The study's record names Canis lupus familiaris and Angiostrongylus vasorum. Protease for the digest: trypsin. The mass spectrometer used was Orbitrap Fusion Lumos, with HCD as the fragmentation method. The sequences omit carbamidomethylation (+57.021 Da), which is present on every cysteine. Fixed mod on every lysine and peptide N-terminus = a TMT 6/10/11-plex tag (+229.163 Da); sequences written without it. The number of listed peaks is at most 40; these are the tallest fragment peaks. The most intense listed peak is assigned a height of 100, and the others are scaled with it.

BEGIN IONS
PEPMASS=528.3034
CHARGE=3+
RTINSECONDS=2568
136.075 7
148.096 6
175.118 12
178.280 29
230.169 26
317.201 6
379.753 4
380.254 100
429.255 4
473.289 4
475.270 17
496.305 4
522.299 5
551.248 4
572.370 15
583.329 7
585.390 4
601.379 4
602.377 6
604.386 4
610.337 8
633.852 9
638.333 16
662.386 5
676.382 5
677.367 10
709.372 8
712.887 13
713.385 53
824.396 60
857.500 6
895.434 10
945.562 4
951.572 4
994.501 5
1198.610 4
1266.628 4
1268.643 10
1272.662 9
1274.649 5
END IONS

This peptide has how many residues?
11 residues in total.

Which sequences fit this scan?
STGYADAVKGR (0.99)

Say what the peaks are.
175.118 -> y(1) +R, 380.254 -> y(5) 2+, 945.562 -> y(7) +AD, 473.289 -> y(7) 2+, 583.329 -> y(9) 2+ +GY, 633.852 -> y(10) 2+ +T, 317.201 -> b(1) +S, 475.270 -> b(3) +TG, 638.333 -> b(4) +Y, 709.372 -> b(5) +A, 824.396 -> b(6) +D, 895.434 -> b(7) +A, 994.501 -> b(8) +V, 676.382 -> b(9) 2+ +K, 572.370 -> y(3)-NH3, 857.500 -> y(6)-NH3, 429.255 -> y(6)-NH3 2+, 610.337 -> a(4), 522.299 -> p-H2O 3+, 585.390 -> internal-AVKG, 136.075 -> immonium Y, 230.169 -> tag ion